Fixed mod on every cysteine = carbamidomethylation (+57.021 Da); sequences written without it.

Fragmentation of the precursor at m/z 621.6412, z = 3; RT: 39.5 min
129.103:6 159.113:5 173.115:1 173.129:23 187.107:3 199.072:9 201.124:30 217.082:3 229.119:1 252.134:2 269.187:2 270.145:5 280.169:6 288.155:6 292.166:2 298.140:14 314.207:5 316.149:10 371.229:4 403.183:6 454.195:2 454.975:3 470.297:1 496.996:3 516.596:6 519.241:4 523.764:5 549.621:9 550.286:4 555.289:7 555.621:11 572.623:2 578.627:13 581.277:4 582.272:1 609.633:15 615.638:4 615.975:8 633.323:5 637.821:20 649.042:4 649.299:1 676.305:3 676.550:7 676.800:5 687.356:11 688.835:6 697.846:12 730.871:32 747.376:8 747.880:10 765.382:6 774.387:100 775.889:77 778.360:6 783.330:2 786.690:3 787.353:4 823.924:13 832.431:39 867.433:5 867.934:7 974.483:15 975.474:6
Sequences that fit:
#1 (+42.01)-SSVSSVLDEKDDDRIR: 0.99
Modifications: acetylation on the N-terminus
Monoisotopic mass: 1861.9017 Da
Error: +0.0 ppm
Bonds covered: 9 of 15
Stretches of unproven order: E9-D12, D13-R16
Interpreted peaks: 280.169 -> y4²⁺ | 523.764 -> y8²⁺ | 581.277 -> y9²⁺ | 637.821 -> y10²⁺ | 687.356 -> y11²⁺ | 730.871 -> y12²⁺ | 774.387 -> y13²⁺ | 516.596 -> y13³⁺ | 823.924 -> y14²⁺ | 867.433 -> y15²⁺ | 578.627 -> y15³⁺ | 217.082 -> b2 | 316.149 -> b3 | 403.183 -> b4 | 765.382 -> y13-H2O²⁺ | 199.072 -> b2-H2O | 298.140 -> b3-H2O | 288.155 -> a3 | 615.638 -> precursor-H2O³⁺ | 615.975 -> precursor-H2O³⁺ iso1 | 867.934 -> y15²⁺ iso1

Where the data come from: Material from Homo sapiens was analysed. Fragmentation was carried out by HCD.